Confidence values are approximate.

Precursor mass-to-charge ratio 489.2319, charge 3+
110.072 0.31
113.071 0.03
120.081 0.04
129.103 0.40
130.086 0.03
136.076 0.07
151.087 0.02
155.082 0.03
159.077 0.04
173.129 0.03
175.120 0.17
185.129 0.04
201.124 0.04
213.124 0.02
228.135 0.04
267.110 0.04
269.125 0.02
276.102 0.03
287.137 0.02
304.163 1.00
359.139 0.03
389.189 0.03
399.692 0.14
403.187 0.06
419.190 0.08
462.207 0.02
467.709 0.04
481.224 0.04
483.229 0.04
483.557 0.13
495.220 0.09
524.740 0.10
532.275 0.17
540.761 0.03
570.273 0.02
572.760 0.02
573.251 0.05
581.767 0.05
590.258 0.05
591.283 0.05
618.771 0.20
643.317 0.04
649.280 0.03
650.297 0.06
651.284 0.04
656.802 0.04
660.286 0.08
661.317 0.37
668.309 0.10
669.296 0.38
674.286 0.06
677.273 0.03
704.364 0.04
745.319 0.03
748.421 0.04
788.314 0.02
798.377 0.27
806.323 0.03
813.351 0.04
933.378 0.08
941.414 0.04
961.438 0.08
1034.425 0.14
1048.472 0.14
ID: KTGMSYHELDER (confidence 99%)
Elemental formula: C61H96N18O22S
Precursor error: +4.9 ppm
Intensity explained: 74%
Residues whose order the peaks leave open: none
Peak assignments:
110.072 0.31 "immonium H"
113.071 0.03 "none"
120.081 0.04 "none"
129.103 0.40 "none"
130.086 0.03 "none"
136.076 0.07 "immonium Y"
151.087 0.02 "none"
155.082 0.03 "none"
159.077 0.04 "int TG"
173.129 0.03 "none"
175.120 0.17 "y_1"
185.129 0.04 "none"
201.124 0.04 "none"
213.124 0.02 "b_2-NH3"
228.135 0.04 "none"
267.110 0.04 "int HE"
269.125 0.02 "none"
276.102 0.03 "int GMS"
287.137 0.02 "y_2-NH3"
304.163 1.00 "y_2"
359.139 0.03 "none"
389.189 0.03 "none"
399.692 0.14 "y_6++"
403.187 0.06 "b_7++"
419.190 0.08 "y_3"
462.207 0.02 "none"
467.709 0.04 "b_8++"
481.224 0.04 "y_7++"
483.229 0.04 "precursor-H2O+++"
483.557 0.13 "precursor-NH3+++"
495.220 0.09 "int HELD"
524.740 0.10 "y_8++"
532.275 0.17 "y_4"
540.761 0.03 "none"
570.273 0.02 "none"
572.760 0.02 "b_10-H2O++"
573.251 0.05 "b_10-NH3++"
581.767 0.05 "b_10++"
590.258 0.05 "y_9++"
591.283 0.05 "none"
618.771 0.20 "y_10++"
643.317 0.04 "none"
649.280 0.03 "none"
650.297 0.06 "b_6-H2O"
651.284 0.04 "b_6-NH3"
656.802 0.04 "none"
660.286 0.08 "y_11-H2O++"
661.317 0.37 "y_5"
668.309 0.10 "b_6"
669.296 0.38 "y_11++"
674.286 0.06 "none"
677.273 0.03 "none"
704.364 0.04 "none"
745.319 0.03 "none"
748.421 0.04 "none"
788.314 0.02 "none"
798.377 0.27 "y_6"
806.323 0.03 "none"
813.351 0.04 "none"
933.378 0.08 "none"
941.414 0.04 "none"
961.438 0.08 "y_7"
1034.425 0.14 "none"
1048.472 0.14 "y_8"

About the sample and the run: Organism: Homo sapiens. MS/MS fragmentation: HCD.